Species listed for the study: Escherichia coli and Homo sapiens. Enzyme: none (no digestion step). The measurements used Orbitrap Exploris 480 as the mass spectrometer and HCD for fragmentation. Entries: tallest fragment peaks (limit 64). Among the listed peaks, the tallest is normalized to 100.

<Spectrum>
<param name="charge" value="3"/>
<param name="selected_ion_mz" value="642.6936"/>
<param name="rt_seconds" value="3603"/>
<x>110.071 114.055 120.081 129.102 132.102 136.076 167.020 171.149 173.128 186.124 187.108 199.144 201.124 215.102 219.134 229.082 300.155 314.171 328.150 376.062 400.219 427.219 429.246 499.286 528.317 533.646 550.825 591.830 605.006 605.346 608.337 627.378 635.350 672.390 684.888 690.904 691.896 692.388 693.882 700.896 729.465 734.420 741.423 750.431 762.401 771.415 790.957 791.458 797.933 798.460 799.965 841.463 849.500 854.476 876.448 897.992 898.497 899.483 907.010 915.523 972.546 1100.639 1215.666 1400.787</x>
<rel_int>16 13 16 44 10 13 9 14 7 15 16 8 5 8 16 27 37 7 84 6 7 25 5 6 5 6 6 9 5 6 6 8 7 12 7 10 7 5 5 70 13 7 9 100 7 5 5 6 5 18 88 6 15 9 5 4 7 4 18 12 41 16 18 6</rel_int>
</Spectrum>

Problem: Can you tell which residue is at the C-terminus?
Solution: It is leucine or isoleucine (L/I).

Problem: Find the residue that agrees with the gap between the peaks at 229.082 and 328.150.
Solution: With a residue mass of 99.068, valine (V) matches the gap of 99.068.

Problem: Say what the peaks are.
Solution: 132.102 is y1 | 219.134 is y2 | 729.465 is y6 | 915.523 is y8 | 972.546 is y9 | 1100.639 is y10 | 550.825 is y10²⁺ | 1215.666 is y11 | 608.337 is y11²⁺ | 672.390 is y12²⁺ | 1400.787 is y13 | 700.896 is y13²⁺ | 750.431 is y14²⁺ | 799.965 is y15²⁺ | 533.646 is y15³⁺ | 849.500 is y16²⁺ | 907.010 is y17²⁺ | 114.055 is b1 | 229.082 is b2 | 328.150 is b3 | 427.219 is b4 | 797.933 is b15²⁺ | 854.476 is b16²⁺ | 897.992 is b17²⁺ | 201.124 is y2-H2O | 898.497 is y8-NH3 | 691.896 is y13-H2O²⁺ | 692.388 is y13-NH3²⁺ | 741.423 is y14-H2O²⁺ | 790.957 is y15-H2O²⁺ | 791.458 is y15-NH3²⁺ | 300.155 is a3 | 171.149 is int. VV-CO | 186.124 is int. GK | 187.108 is int. DV-CO | 199.144 is int. VV | 215.102 is int. DV | 314.171 is int. DVV | 400.219 is int. VGKD | 429.246 is int. GKDK

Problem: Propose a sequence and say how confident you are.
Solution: (+42.01)-ADVVVGKDKGGEQRLISL (99%)